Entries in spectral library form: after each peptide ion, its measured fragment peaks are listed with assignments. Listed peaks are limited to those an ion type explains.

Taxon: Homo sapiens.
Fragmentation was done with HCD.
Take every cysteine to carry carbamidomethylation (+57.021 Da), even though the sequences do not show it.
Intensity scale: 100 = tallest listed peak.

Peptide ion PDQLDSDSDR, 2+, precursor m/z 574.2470
101.071  59 (imm. Q); 112.087  13 (imm. R-NH3); 158.092  11 (y1-NH3); 175.119  95 (y1); 185.092  59 (a2);
203.066  4 (DS internal); 213.087  76 (b2); 214.154  10 (QL-CO internal); 242.150  5 (QL internal); 244.092  22 (DQ internal);
313.150  11 (a3); 323.136  4 (b3-H2O); 341.145  83 (b3); 377.179  57 (y3); 426.236  9 (a4);
454.227  4 (b4); 459.201  14 (y8-H2O++); 492.204  16 (y4); 565.235  5 (p-H2O++); 569.254  4 (b5);
579.235  89 (y5); 677.233  4 (y6-NH3); 694.262  100 (y6); 807.349  70 (y7); 917.394  10 (y8-H2O);
918.378  32 (y8-NH3); 935.407  45 (y8); 1033.404  4 (y9-NH3); 1050.432  73 (y9)
How sure: near certain

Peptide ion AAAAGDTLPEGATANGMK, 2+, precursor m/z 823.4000
115.087  1 (a2); 143.083  8 (b2); 200.105  1 (AAG internal); 214.119  14 (b3); 244.093  2 (AGD internal);
257.162  1 (a4); 271.141  2 (AAAG internal); 274.105  2 (GDT internal); 285.157  5 (b4); 314.183  2 (a5);
315.131  7 (AAGD internal); 342.180  2 (b5); 439.194  2 (b6-H2O); 449.217  5 (y4); 457.203  2 (b6);
488.230  2 (y10++); 520.256  2 (y5); 540.246  3 (b7-H2O); 558.255  5 (b7); 621.301  5 (y6);
653.326  6 (b8-H2O); 671.338  6 (b8); 749.360  9 (y8); 878.396  2 (y9); 957.446  6 (y10-H2O);
958.432  6 (y10-NH3); 975.461  100 (y10); 1088.546  13 (y11); 1189.589  12 (y12); 1304.614  5 (y13);
1361.634  10 (y14)
How sure: near certain

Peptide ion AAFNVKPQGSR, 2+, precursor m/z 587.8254
115.089  6 (a2); 120.083  42 (imm. F); 143.084  5 (b2); 158.095  2 (y1-NH3); 175.121  8 (y1);
186.126  5 (NV-CO internal); 191.121  2 (AF-CO internal); 214.122  3 (NV internal); 219.116  2 (AF internal); 226.122  3 (PQ internal);
228.174  3 (VK internal); 234.127  3 (FN-CO internal); 262.122  23 (FN internal); 262.154  2 (y2); 283.146  2 (PQG internal);
290.154  8 (b3); 319.177  4 (y3); 333.160  5 (AFN internal); 336.697  2 (y6++); 356.198  2 (b7-NH3++);
361.191  4 (FNV internal); 376.201  3 (a4); 404.197  14 (b4); 432.231  3 (AFNV internal); 443.255  5 (y8++);
447.238  3 (y4); 475.275  6 (a5); 486.241  4 (b5-NH3); 503.270  7 (b5); 516.790  9 (y9++);
526.281  2 (y5-H2O); 527.268  6 (y5-NH3); 544.292  100 (y5); 552.308  3 (y10++); 578.820  2 (p-H2O++);
654.378  2 (y6-H2O); 655.365  4 (y6-NH3); 672.389  52 (y6); 771.457  22 (y7); 868.478  7 (y8-NH3);
885.502  21 (y8); 1032.572  6 (y9)
How sure: near certain